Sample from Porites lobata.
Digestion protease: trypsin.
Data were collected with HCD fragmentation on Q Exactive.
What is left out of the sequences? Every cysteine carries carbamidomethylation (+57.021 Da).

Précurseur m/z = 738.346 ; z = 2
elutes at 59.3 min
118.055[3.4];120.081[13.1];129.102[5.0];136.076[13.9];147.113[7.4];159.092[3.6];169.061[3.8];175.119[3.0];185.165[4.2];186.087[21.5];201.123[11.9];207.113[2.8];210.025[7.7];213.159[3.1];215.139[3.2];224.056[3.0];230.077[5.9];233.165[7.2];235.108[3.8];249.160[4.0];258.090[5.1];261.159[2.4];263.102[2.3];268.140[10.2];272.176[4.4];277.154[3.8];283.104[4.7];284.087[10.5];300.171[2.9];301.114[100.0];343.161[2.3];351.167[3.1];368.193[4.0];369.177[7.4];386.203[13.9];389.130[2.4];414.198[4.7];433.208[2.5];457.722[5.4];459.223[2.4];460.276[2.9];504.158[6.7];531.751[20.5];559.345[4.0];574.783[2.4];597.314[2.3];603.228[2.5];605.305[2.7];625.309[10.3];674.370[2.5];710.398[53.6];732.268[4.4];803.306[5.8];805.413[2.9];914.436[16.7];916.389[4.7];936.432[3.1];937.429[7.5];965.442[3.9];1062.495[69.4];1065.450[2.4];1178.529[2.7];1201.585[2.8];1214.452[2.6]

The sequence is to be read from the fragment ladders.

In neutral form, the 2+ precursor at m/z 738.346 has a mass of 1474.677 Da.

With water plus a proton (19.018) as the starting point, the y ladder from the C-terminus reads:
y1 147.113: +128.095 = K
y? 460.276: +313.163 = a gap of unknown composition
y? 559.345: +99.069 = V
y? 674.370: +115.025 = D
y? 805.413: +131.043 = M
y? 965.442: +160.029 = C(+57.02)
y? 1062.495: +97.053 = P
Interval from the last y ion to the full peptide (MH+): 413.19 = a gap of unknown composition

The b-ion series, read from the N-terminus, with a start of 1.007 (one proton):
b2 186.087: +185.080 = tentatively A + N, or G + Q, order unknown
b3 301.114: +115.027 = D
b4 414.198: +113.084 = L/I

Reading, N- to C-terminus: [185.080]DLPCMDV[313.163]K (unresolved stretches are given as masses). Read L as L or I.

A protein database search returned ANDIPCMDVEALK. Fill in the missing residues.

- AN: calculated 185.080, observed 185.080
- EAL: calculated 313.164, observed 313.163
Calculated mass 1474.680 Da; observed 1474.677 Da.

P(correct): 0.99
Marked peaks:
147.113: y1
460.276: y4
559.345: y5
674.370: y6
805.413: y7
965.442: y8
1062.495: y9
531.751: y9++
186.087: b2
301.114: b3
414.198: b4
129.102: y1-H2O
169.061: b2-NH3
283.104: b3-H2O
284.087: b3-NH3
386.203: a4
230.077: ND internal
258.090: PC internal
343.161: NDI internal
389.130: PCM internal
504.158: PCMD internal
603.228: PCMDV internal
732.268: PCMDVE internal